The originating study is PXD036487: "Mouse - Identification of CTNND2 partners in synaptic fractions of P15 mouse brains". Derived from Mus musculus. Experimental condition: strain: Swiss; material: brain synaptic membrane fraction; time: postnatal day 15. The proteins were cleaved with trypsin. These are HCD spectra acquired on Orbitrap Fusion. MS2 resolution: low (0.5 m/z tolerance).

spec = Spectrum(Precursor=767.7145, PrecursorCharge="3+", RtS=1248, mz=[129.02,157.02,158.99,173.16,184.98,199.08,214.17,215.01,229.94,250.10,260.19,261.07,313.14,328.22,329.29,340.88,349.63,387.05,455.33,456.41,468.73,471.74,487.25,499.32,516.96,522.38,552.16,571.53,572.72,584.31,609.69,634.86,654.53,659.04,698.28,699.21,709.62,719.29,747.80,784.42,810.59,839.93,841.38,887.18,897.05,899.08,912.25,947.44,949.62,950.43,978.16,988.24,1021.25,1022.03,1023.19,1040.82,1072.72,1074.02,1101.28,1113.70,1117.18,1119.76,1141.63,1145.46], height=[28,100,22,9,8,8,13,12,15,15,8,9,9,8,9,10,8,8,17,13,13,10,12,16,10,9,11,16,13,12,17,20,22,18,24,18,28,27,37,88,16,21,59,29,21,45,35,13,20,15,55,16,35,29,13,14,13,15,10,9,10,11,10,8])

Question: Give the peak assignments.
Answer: y(1)-H2O at 157.02; b(2) at 158.99; b(3) at 260.19; b(6)-H2O at 487.25; b(11)-H2O^2 at 522.38; y(14)^2 at 784.42; y(7) at 841.38; y(16)^2 at 899.08; y(8) at 912.25; y(17)^2 at 949.62; y(18)^2 at 978.16; y(19)^2 at 1021.25; y(10) at 1141.63

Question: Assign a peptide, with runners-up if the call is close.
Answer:
  TGTSGTTQPETVTKAPSPEQQR	confident

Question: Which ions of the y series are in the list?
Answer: y7, y8, y10, y14, y16, y17, y18 and y19.